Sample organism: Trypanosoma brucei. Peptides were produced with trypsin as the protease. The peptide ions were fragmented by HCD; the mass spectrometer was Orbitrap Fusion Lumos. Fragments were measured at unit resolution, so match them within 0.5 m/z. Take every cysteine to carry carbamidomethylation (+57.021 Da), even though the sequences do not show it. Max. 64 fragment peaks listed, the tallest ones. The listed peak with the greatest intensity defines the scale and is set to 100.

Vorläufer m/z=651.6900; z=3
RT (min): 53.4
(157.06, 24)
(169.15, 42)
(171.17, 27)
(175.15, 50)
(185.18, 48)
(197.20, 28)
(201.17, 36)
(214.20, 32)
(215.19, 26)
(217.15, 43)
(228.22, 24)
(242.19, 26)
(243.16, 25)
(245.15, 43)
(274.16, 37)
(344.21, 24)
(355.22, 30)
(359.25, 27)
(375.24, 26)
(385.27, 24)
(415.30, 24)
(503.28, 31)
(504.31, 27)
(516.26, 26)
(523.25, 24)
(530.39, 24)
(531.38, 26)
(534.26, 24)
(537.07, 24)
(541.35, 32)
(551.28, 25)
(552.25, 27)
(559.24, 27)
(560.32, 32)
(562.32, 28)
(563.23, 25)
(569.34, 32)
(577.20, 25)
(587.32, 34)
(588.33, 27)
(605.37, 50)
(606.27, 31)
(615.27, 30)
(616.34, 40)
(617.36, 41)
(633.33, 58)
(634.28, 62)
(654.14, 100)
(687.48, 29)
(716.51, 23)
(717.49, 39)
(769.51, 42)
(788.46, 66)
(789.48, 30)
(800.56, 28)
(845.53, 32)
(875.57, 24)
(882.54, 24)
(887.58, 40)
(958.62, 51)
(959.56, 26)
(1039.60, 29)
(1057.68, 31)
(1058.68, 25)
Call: QLIEYPGLGHEVLTEVR
Assignment confidence: near certain, 99%
Mods: none
Molecular formula: C88H141N23O27
Calculated monoisotopic mass: 1952.0367 Da
Precursor error: +5.9 ppm
Cleavages seen: 11 of 16
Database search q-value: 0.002
Neutral mass: 1952.048 Da
Residues whose order the peaks leave open: Q1-L2, E4-Y5, G9-H10, L13-E15
Ion assignments:
  654.14 y12++
  175.15 y1
  605.37 y11++
  617.36 y5
  274.16 y2
  214.20 a2
  845.53 y7
  355.22 b3
  1039.60 y9
  242.19 b2
  577.20 y10++
  157.06 y1-H2O
  385.27 y3-H2O or y10+++
  716.51 y6